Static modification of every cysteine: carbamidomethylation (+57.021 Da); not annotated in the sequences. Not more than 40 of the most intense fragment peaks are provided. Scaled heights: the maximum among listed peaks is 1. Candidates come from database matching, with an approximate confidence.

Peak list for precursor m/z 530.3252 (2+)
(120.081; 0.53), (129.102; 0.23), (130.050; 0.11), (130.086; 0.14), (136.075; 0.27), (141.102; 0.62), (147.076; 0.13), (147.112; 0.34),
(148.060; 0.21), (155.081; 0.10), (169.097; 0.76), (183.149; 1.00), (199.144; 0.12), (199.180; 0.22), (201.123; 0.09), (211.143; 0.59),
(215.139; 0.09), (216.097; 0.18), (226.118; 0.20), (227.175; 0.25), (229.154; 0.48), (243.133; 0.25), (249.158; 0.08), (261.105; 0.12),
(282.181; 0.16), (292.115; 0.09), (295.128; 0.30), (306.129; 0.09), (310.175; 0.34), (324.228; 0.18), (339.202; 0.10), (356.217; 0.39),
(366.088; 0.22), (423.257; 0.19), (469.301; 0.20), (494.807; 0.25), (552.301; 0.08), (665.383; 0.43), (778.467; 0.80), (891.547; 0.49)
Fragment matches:
y1	147.112
y2	310.175
y3	423.257
y4	552.301
y5	665.383
y6	778.467
y7	891.547
y8 2+	494.807
b2	169.097
b3	282.181
y1-H2O	129.102
y1-NH3	130.086
a2	141.102
int(PL-CO)	183.149
int(LI-CO)	199.180
int(PL)	211.143
int(LE-CO)	215.139
int(LI)	227.175
int(LE)	243.133
int(PLI)	324.228
int(ILE)	356.217
int(LILE)	469.301
imm. Y	136.075
Putative peptide: APLILEIYK
Probability correct: 0.99
Chemical formula: C52H86N10O13; Calculated monoisotopic mass: 1058.6376 Da; Mass error: -1.6 ppm; Share of listed intensity explained: 72%; Observed mass: 1058.636 Da; Stretches of unproven order: none

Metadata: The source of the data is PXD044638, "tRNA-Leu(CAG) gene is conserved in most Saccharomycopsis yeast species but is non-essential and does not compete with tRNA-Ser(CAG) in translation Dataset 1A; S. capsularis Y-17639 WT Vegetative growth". Source species: Saccharomycopsis capsularis. Conditions of this sample: strain: NRRL Y-17639; genotype: wild type; material: cells; medium: YPD agar; time: vegetative growth, 3 days. Digest: trypsin. Analysis was carried out on Q Exactive. Fragment peaks have been charge-reduced to 1+ wherever their charge could be determined.